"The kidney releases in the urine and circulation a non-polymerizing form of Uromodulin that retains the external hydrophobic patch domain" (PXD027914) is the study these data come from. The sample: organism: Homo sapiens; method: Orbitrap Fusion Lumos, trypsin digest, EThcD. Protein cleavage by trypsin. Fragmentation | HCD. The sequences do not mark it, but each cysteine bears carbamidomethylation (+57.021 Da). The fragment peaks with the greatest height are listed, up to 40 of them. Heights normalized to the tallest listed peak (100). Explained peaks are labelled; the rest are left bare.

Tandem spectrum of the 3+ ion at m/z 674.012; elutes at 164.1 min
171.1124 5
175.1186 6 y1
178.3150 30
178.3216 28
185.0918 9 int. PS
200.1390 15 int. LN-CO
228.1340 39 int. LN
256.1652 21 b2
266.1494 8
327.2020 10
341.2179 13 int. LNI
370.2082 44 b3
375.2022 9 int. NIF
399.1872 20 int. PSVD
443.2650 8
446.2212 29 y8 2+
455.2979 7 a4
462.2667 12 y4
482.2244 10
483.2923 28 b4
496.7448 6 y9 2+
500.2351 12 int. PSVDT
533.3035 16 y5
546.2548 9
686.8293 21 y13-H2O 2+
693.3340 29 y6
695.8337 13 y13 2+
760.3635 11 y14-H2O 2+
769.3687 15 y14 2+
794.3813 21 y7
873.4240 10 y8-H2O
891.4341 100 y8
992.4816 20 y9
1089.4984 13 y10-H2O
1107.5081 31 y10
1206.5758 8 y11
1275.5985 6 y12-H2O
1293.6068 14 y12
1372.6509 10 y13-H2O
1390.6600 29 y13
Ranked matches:
1. (carb)-VLNIFPSVDTPTCATSVR: 0.85
Modified residues: carbamylation on the N-terminus | Explained intensity: 85% | Precursor neutral mass: 2019.014 Da | Residues whose order the peaks leave open: V1-L2, T15-V17